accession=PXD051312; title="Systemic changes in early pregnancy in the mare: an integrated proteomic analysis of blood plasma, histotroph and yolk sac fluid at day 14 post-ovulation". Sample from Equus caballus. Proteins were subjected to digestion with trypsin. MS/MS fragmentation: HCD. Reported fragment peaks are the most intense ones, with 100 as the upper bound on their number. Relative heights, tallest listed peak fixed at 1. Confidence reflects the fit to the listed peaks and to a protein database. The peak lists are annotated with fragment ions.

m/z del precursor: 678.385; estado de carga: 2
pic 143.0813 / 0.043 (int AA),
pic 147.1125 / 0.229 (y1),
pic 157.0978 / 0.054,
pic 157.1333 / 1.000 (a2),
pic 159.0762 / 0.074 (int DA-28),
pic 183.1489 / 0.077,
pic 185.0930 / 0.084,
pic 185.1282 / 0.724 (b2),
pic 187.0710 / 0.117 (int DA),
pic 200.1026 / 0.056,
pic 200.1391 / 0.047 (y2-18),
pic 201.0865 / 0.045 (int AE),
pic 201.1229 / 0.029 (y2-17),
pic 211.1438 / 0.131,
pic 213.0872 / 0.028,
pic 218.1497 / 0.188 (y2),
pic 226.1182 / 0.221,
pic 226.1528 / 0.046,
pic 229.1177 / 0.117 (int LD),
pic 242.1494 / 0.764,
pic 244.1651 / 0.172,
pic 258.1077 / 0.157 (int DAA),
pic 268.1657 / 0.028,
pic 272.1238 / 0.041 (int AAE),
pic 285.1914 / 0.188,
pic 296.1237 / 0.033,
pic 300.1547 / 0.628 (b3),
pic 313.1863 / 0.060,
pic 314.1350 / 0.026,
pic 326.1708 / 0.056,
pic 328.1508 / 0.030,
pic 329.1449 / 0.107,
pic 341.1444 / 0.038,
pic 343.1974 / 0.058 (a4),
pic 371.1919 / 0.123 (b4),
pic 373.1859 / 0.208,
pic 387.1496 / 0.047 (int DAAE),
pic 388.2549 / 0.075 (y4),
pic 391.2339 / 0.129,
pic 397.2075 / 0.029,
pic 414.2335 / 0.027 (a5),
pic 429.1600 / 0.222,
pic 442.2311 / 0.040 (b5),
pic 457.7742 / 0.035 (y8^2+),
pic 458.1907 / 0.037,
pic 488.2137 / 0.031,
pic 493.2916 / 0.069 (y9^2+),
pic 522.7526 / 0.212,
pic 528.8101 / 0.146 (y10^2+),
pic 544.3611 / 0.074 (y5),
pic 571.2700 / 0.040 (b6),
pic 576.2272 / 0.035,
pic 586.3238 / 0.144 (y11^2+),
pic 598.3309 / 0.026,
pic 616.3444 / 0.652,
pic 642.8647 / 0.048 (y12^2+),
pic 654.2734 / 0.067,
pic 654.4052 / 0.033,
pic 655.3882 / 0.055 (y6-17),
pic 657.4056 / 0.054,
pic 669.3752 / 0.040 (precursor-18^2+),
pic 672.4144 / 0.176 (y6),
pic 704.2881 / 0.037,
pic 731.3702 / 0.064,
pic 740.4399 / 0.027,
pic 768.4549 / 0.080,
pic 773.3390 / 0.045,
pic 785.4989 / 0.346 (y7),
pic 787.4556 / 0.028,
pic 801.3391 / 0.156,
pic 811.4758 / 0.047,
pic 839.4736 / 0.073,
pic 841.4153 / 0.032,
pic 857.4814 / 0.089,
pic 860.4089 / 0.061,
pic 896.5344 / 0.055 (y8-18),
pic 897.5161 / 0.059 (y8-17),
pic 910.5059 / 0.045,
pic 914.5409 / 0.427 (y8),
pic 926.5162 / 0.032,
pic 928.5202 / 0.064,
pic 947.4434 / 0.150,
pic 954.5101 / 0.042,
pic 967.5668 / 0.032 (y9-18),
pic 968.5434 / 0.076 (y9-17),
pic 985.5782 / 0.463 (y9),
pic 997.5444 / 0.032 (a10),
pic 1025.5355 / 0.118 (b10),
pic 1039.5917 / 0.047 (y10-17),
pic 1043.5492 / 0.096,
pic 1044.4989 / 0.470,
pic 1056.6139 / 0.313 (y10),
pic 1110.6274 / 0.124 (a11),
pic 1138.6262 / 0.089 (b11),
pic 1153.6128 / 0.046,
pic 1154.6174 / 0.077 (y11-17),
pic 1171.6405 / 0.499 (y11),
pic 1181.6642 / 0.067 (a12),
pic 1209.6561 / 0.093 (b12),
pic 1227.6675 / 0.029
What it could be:
  ALDAAELQRGLAK, 99%
Formula: C58H102N18O19 | Share of listed intensity explained: 57% | Cleavages seen: 12 of 12 | Order not shown by the fragments: none
Likely also present: LAGAPSEDPQFPK/2 at m/z 678.84, with b3 242.1494, y2 244.1651, b4 313.1863, y3 391.2339, y5 616.3444, y6 731.3702, y7 860.4089, y8 947.4434, y9 1044.4989